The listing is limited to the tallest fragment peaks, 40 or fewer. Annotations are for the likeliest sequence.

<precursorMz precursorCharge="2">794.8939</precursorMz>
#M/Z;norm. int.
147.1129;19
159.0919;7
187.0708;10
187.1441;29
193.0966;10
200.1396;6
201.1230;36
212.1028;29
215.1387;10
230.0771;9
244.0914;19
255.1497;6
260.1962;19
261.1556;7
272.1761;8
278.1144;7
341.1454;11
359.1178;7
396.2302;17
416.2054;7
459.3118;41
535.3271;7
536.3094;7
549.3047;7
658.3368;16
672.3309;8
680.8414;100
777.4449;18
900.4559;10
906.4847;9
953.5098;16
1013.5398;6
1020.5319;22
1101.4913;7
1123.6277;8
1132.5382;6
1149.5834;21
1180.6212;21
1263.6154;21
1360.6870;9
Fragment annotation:
147.1129  y1 +K
260.1962  y2 +I
536.3094  y4 +FQ[+0.9840]
777.4449  y6 +LQ
906.4847  y7 +E
1020.5319  y8 +N
1149.5834  y9 +E
1263.6154  y10 +N
1360.6870  y11 +P
680.8414  y11++
1132.5382  y9-NH3
672.3309  y11-NH3++
201.1230  a2
212.1028  int. PN
244.0914  int. NE
341.1454  int. PNE
Peptide: DIPNENELQFQ[+0.9840]IK
Confidence in the match: 0.60
Not ruled out: DIPNENELQ[+0.9840]FQIK 0.35
Taxon: Homo sapiens

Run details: Sample: Homo sapiens. Conditions of this sample: strain: U2OS; material: whole cell lysate; method: SILAC (light vs heavy arginine), Q Exactive Top10 DDA. Digestion of the proteins employed trypsin. Ions fragmented via HCD.